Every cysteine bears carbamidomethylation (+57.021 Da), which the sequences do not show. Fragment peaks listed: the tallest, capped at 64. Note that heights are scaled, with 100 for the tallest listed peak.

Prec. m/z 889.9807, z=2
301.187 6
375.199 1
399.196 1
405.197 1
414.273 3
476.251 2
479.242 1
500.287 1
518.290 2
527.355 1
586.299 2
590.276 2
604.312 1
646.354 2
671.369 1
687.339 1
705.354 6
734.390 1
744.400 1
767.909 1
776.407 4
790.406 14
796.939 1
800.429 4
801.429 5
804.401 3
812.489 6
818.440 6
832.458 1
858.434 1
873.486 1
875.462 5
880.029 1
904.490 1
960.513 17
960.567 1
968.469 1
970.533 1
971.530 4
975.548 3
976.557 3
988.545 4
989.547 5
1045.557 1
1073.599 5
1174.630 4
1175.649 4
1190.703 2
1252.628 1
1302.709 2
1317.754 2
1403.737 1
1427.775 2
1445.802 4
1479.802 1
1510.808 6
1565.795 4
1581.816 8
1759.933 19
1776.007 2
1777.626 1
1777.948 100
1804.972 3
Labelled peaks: y3 (301.187) | y4 (414.273) | y5 (527.355) | b4 (590.276) | a5 (776.407) | y13^2 (796.939) | b5 (804.401) | y8 (812.489) | y9 (975.548) | y9 M+1 (976.557) | y11 (1317.754) | y12-18 (1427.775) | y12 (1445.802)
Ranking:
* WFQQK[hydroxyisobutyryl]YDGIILPGK - low
Observed mass: 1777.947 Da

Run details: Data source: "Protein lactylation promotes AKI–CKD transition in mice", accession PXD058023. Sample organism: Mus musculus. Recorded for this sample: material: kidney. The protease used was trypsin. Mass spectrometer used: timsTOF Pro. Fragments with a clear isotope pattern were recalculated as singly charged ions.